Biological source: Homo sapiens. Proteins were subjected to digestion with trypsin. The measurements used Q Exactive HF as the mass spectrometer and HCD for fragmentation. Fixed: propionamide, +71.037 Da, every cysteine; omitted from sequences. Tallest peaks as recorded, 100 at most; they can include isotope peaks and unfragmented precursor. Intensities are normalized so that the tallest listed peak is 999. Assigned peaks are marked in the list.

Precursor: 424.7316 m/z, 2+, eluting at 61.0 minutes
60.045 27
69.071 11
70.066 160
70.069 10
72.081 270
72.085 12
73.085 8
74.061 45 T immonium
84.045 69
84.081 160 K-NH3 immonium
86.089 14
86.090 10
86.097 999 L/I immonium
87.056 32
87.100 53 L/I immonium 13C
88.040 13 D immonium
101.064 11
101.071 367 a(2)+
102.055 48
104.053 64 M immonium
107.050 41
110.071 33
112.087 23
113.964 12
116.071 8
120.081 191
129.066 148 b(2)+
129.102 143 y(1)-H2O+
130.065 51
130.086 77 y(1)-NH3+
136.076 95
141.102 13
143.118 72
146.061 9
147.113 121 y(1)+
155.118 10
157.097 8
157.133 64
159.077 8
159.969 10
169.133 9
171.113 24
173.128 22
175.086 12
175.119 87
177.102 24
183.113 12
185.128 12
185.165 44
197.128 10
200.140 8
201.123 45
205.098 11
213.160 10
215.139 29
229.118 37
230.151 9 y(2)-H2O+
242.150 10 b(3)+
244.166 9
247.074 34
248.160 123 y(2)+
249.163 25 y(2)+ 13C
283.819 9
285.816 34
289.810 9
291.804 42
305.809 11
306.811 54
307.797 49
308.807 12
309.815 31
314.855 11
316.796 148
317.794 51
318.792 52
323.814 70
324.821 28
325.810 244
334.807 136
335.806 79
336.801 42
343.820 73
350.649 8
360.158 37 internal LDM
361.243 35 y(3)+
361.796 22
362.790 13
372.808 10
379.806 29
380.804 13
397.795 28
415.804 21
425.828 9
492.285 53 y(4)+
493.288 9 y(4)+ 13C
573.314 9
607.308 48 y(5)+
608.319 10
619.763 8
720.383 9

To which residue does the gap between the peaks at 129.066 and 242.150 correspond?
The interval measures 113.084 and matches leucine or isoleucine (L/I), residue mass 113.084.

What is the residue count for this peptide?
8 residues.

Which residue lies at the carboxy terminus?
Lysine [K].

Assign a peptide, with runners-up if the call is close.
GALDMLTK (very high)

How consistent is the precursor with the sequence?
+1.5 ppm, based on a calculated m/z of 424.7309.